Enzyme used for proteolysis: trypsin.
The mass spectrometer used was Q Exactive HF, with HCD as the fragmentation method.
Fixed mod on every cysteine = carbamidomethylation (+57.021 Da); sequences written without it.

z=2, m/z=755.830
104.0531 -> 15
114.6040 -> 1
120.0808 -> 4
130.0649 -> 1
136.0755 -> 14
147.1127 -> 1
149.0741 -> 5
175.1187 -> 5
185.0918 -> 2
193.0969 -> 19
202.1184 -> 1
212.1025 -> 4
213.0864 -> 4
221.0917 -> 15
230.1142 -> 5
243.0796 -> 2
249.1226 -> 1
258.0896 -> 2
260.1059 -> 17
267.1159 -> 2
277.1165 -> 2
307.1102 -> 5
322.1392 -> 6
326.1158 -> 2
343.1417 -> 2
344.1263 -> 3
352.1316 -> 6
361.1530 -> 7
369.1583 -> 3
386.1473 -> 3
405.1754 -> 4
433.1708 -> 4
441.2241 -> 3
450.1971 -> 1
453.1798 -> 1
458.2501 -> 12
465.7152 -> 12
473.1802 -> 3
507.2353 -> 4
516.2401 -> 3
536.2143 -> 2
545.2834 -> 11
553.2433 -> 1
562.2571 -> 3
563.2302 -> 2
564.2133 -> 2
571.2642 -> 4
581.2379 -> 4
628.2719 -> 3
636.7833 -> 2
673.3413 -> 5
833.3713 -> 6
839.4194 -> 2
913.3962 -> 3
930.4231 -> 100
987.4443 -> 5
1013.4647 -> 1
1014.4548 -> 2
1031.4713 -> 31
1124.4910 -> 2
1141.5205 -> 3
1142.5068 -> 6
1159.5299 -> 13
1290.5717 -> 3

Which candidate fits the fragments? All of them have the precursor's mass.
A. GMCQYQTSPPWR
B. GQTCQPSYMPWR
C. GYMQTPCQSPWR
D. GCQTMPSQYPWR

C, GYMQTPCQSPWR. For the b and y ions, the match counts are 2 for A, 2 for B, 14 for C and 2 for D.

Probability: 0.99
What each peak is:
175.1187	y1
458.2501	y3
545.2834	y4
673.3413	y5
833.3713	y6
930.4231	y7
465.7152	y7^2
1031.4713	y8
516.2401	y8^2
1159.5299	y9
1290.5717	y10
221.0917	b2
352.1316	b3
581.2379	b5
441.2241	y3-17
913.3962	y7-17
1013.4647	y8-18
507.2353	y8-18^2
1141.5205	y9-18
1142.5068	y9-17
571.2642	y9-18^2
636.7833	y10-18^2
563.2302	b5-18
564.2133	b5-17
193.0969	a2
553.2433	a5
185.0918	int(SP)
202.1184	int(QT-28)
212.1025	int(QT-18)
230.1142	int(QT)
258.0896	int(PC)
260.1059	int(MQ)
343.1417	int(MQT-18)
361.1530	int(MQT)
386.1473	int(PCQ)
473.1802	int(PCQS)
104.0531	imm(M)
136.0755	imm(Y)